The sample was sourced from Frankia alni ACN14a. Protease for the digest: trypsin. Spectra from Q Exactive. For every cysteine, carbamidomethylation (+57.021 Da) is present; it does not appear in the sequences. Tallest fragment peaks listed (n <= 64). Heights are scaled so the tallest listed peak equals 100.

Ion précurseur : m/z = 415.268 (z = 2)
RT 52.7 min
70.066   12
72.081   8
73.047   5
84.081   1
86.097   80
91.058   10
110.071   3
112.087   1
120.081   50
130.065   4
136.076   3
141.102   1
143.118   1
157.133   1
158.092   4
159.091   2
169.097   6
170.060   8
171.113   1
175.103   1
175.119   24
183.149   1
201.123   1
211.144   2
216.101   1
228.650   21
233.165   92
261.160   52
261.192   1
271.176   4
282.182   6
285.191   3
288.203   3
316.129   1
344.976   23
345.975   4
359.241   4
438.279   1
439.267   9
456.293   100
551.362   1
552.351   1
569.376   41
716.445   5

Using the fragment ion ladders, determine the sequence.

The precursor's neutral mass is 828.521 Da, given m/z 415.268 and charge 2+.

y-ion ladder, read starting at the C-terminus, from H2O plus a proton (19.018):
y1 175.119: +156.101 = R
y2 288.203: +113.084 = L/I
y3 359.241: +71.038 = A
y4 456.293: +97.052 = P
y5 569.376: +113.083 = L/I
y6 716.445: +147.069 = F
Beyond the last y ion, up to the whole peptide (MH+): 113.08 = L/I

We match the spectrum to LFLPALR, calculated mass 828.522 Da. The mass differences alone cannot distinguish L from I.

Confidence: 0.99
Marked peaks:
m/z 70.066: immonium P
m/z 86.097: immonium L/I
m/z 112.087: immonium R-NH3
m/z 120.081: immonium F
m/z 141.102: int PA-CO
m/z 158.092: y1-NH3
m/z 169.097: int PA
m/z 175.119: y1
m/z 183.149: int LP-CO
m/z 211.144: int LP
m/z 228.650: y4++
m/z 233.165: a2
m/z 261.160: b2
m/z 271.176: y2-NH3
m/z 282.182: int LPA
m/z 285.191: y5++
m/z 288.203: y2
m/z 359.241: y3
m/z 438.279: y4-H2O
m/z 439.267: y4-NH3
m/z 456.293: y4
m/z 552.351: y5-NH3
m/z 569.376: y5
m/z 716.445: y6